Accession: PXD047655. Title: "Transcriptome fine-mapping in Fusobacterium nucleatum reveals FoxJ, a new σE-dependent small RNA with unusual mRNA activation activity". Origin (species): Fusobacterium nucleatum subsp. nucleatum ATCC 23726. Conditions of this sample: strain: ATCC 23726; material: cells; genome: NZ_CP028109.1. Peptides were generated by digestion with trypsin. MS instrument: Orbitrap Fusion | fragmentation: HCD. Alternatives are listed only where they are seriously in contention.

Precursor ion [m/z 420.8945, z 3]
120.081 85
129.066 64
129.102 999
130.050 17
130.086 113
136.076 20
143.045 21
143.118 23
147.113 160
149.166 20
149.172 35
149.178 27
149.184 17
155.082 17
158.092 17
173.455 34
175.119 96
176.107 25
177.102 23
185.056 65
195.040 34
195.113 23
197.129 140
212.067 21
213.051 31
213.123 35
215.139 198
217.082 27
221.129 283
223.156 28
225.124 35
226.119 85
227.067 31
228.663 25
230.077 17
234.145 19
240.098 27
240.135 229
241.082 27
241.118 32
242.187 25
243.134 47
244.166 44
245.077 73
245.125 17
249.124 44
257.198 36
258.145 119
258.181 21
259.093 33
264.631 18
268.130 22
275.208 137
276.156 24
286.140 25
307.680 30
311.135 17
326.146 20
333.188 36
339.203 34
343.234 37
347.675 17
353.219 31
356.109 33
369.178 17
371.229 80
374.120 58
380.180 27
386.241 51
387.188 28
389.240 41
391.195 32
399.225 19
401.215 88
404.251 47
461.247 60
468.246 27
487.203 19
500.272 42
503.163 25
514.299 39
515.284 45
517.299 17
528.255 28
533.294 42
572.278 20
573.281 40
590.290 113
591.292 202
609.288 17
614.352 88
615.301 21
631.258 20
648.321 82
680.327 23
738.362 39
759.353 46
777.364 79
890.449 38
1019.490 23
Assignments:
- y1 +K, 147.113
- y2 +K, 275.208
- y3 +E, 404.251
- y4 +E, 533.294
- y5 +D, 648.321
- y6 +E, 777.364
- y7 +I, 890.449
- y8 +E, 1019.490
- b2 +IK, 242.187
- b3 +E, 371.229
- y1-H2O, 129.102
- y1-NH3, 130.086
- y2-H2O, 257.198
- y2-NH3, 258.181
- y3-H2O, 386.241
- y4-H2O, 515.284
- y4-H2O^2, 258.145
- y6-H2O, 759.353
- y6-H2O^2, 380.180
- b3-H2O, 353.219
- b4-NH3^2, 234.145
- a3, 343.234
- internal EDE-H2O, 356.109
- internal EEK-H2O, 369.178
- internal EDE, 374.120
- internal EEK, 387.188
- internal EIED, 487.203
- internal KEIE, 500.272
- internal EDEE, 503.163
Best match: IKEIEDEEKK
Assignment confidence: 99%
Next best: none
PTMs: none
Formula: C54H93N13O21
Mass error: +0.6 ppm
Intensity explained: 42%
Taxon: Fusobacterium nucleatum
Precursor neutral mass: 1259.662 Da